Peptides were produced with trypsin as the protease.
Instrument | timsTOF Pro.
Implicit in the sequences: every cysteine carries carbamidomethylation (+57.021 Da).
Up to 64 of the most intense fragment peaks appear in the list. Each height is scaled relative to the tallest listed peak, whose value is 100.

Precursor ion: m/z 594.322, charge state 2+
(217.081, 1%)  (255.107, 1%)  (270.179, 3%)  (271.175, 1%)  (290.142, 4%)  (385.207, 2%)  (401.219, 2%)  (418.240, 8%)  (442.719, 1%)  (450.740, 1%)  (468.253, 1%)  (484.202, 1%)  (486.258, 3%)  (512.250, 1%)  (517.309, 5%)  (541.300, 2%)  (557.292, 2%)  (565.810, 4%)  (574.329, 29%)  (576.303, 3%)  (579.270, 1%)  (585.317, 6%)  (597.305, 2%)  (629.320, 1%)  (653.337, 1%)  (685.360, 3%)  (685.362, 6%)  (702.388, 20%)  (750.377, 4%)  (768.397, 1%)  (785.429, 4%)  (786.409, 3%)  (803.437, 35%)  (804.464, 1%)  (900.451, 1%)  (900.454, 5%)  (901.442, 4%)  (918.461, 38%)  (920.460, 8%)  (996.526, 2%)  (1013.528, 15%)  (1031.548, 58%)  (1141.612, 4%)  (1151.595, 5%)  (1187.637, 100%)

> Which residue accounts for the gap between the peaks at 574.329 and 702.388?
The interval measures 128.059 and matches glutamine (Q), residue mass 128.059.

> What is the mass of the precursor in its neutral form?
1186.629 Da. Working: subtract the proton mass 1.00728 from the m/z, then multiply by 2.

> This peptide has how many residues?
11 residues long.

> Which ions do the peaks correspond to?
290.142 [y2]; 418.240 [y3]; 517.309 [y4]; 574.329 [y5]; 702.388 [y6]; 803.437 [y7]; 918.461 [y8]; 1031.548 [y9]; 565.810 [y10++]; 270.179 [b3]; 385.207 [b4]; 486.258 [b5]; 1013.528 [b10]; 401.219 [y3-NH3]; 685.362 [y6-NH3]; 785.429 [y7-H2O]; 786.409 [y7-NH3]; 900.454 [y8-H2O]; 901.442 [y8-NH3]; 557.292 [y10-NH3++]; 585.317 [p-H2O++]; 1187.637 [p]; 217.081 [int DT]

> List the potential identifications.
GVLDTQGVKDR (very strong)

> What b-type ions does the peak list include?
b3, b4, b5 and b10.

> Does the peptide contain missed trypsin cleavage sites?
Yes: after K9 (1 in all).